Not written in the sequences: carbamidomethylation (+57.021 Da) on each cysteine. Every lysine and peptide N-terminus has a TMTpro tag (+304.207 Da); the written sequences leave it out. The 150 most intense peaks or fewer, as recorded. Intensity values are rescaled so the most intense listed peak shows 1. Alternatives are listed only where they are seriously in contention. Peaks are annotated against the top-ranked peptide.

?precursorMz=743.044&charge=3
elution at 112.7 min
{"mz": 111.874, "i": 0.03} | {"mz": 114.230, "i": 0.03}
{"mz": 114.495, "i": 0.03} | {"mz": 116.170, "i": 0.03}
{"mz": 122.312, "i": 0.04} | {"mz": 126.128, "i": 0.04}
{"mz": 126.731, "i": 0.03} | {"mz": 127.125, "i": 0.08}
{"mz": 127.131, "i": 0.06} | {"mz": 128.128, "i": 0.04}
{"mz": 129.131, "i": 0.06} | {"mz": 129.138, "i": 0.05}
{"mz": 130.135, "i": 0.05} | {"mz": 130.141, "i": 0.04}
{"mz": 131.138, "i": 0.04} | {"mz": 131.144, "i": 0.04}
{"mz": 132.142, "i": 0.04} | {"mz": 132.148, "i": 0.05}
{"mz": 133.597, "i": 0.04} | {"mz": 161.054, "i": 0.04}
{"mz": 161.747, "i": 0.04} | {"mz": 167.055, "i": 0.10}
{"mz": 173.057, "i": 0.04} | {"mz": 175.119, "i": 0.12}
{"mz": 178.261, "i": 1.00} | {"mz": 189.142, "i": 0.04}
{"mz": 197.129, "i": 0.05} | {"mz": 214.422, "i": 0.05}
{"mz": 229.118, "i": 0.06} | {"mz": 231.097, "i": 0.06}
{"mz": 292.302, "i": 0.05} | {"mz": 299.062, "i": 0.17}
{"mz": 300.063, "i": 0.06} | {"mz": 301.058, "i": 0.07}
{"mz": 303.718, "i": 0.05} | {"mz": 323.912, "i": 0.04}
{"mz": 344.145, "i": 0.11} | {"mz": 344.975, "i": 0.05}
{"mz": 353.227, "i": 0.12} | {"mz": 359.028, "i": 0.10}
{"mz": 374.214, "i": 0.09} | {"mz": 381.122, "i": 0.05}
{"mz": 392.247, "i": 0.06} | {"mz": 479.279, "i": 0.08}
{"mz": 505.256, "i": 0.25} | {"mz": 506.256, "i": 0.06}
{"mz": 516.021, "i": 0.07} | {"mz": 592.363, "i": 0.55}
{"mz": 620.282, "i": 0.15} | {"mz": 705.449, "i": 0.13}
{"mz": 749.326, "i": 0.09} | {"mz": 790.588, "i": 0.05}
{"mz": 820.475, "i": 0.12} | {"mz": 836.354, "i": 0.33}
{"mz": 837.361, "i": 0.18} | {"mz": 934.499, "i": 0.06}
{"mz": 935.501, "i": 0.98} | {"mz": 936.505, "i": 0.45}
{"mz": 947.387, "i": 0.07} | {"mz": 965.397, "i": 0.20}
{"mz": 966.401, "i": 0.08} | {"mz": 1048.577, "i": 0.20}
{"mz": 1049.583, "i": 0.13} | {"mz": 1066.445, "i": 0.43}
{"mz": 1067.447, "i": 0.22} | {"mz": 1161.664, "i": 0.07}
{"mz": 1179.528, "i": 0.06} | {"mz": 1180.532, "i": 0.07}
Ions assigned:
y1 +R 175.119
y3 +AQ 374.214
y4 +M 505.256
y5 +D 620.282
y6 +E 749.326
y7 +S 836.354
y8 +E 965.397
y9 +T 1066.445
y10 +L 1179.528
b1 +S 392.247
b2 +S 479.279
b3 +L 592.363
b4 +L 705.449
b5 +D 820.475
b6 +D 935.501
b7 +L 1048.577
b8 +L 1161.664
y8-18 947.387
internal LD 229.118
internal TE 231.097
internal LDD 344.145
reporter 126.128
reporter 127.125
reporter 127.131
reporter 128.128
reporter 129.131
reporter 129.138
reporter 130.135
reporter 130.141
reporter 131.138
reporter 131.144
reporter 132.142
reporter 132.148
y4 iso1 506.256
y7 iso1 837.361
b6 iso1 936.505
y8 iso1 966.401
b7 iso1 1049.583
y9 iso1 1067.447
y10 iso1 1180.532
Top hit: SSLLDDLLTESEDMAQR [0.99]
Mods: only the fixed ones
Monoisotopic mass: 2226.1010 Da
Backbone bonds with an ion: 15 of 16
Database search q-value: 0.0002
Residues whose order the peaks leave open: A15-Q16

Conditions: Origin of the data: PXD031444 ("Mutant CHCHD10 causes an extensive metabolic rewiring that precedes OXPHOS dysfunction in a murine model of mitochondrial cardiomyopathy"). Sampled organism(s): Mus musculus. Sample conditions: material: heart. Enzyme used for proteolysis: trypsin. Mass spectrometer Orbitrap Fusion Lumos, fragmentation HCD.